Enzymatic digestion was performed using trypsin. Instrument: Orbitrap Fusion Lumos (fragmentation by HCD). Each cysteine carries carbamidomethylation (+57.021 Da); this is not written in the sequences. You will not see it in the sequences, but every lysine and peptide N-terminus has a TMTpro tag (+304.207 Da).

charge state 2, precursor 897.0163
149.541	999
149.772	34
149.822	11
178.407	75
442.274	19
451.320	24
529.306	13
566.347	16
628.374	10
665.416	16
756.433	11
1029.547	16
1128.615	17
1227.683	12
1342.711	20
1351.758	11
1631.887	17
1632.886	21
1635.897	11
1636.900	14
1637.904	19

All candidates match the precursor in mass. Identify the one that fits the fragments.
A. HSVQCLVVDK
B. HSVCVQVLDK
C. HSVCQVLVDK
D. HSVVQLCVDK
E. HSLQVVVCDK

Final answer: A, HSVQCLVVDK.

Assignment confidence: fairly high, 90%
Assignments:
ion	m/z
b1	442.274
y1	451.320
b2	529.306
y2	566.347
b3	628.374
y3	665.416
b4	756.433
b6	1029.547
b7	1128.615
b8	1227.683
b9	1342.711
y9	1351.758